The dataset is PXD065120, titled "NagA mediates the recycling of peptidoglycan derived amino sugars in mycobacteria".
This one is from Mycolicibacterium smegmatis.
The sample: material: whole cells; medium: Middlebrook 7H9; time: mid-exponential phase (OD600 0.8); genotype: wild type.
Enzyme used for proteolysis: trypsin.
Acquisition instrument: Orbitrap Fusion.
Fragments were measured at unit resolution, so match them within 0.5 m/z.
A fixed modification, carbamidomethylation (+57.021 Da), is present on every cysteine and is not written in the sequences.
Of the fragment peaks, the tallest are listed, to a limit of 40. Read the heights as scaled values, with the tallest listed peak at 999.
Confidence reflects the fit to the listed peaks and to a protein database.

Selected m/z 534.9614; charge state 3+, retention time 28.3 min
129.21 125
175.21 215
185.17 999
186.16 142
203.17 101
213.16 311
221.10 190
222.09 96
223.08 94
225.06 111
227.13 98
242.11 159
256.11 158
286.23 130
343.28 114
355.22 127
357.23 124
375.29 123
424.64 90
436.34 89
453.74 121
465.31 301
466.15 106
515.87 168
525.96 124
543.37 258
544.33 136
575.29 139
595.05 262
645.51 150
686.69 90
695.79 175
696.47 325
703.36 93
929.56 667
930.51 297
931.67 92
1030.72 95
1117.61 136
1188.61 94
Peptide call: VITTASTPEKAELSR, secure
Mass error: -0.0 ppm
Matched intensity: 60%
Cleavages seen: 10 of 14
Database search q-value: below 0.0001
Precursor neutral mass: 1601.862 Da
Order taken from the database: V1-I2, P8-E9, A11-E12, L13-S14
Fragment matches: 175.21 y(1), 185.17 a(2), 213.16 b(2), 286.23 a(3), 357.23 y(3)-H2O, 375.29 y(3), 465.31 y(8)++, 515.87 y(9)++, 575.29 y(5), 595.05 y(11)++, 645.51 y(12)++, 695.79 y(13)++, 703.36 y(6), 929.56 y(8), 930.51 y(8) isotope, 1030.72 y(9), 1117.61 y(10), 1188.61 y(11)